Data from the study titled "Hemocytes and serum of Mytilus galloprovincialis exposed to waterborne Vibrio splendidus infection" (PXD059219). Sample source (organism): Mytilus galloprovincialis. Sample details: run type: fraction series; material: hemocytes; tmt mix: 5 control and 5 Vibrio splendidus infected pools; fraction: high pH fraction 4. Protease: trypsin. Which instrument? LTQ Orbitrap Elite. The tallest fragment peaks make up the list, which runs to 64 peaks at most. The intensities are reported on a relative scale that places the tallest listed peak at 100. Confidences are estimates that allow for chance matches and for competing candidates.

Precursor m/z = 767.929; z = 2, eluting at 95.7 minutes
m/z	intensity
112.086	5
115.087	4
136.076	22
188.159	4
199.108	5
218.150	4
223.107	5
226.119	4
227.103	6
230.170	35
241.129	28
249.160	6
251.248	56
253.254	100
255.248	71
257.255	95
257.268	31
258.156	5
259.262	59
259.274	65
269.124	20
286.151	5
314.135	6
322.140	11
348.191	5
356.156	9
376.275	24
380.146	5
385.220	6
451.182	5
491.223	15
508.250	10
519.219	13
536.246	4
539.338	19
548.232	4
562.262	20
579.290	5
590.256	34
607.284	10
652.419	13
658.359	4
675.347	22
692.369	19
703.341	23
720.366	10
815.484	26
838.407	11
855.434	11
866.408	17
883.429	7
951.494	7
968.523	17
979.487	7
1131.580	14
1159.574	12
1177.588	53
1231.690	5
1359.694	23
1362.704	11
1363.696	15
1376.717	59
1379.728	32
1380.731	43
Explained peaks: immonium R-NH3 (112.086), immonium Y (136.076), intact tag (230.170), a2 (258.156), b2-NH3 (269.124), b2 (286.151), internal SYA (322.140), internal YAI (348.191), b3-NH3 (356.156), y1 (376.275), internal ESY (380.146), internal ESYA (451.182), a4 (508.250), b4-NH3 (519.219), b4 (536.246), y2 (539.338), a5 (579.290), b5-NH3 (590.256), b5 (607.284), y3 (652.419), a6 (692.369), b6-NH3 (703.341), b6 (720.366), y4 (815.484), a7 (855.434), b7-NH3 (866.408), b7 (883.429), b8-NH3 (979.487), a9 (1131.580), b9 (1159.574), y8-H2O (1231.690)
Putative peptide: RESYAIYIYK[TMT6plex]
Estimated confidence: high
Mods: a TMT 6/10/11-plex tag on K10
Share of listed intensity explained: 32%
Bonds covered: 7 of 9
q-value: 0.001
Source protein: Histone H2B (H2B, Q6WV85)
Protein positions: 33-42
Organism: Mytilus galloprovincialis
Measured neutral mass: 1533.843 Da
Stretches of unproven order: R1-E2, S3-Y4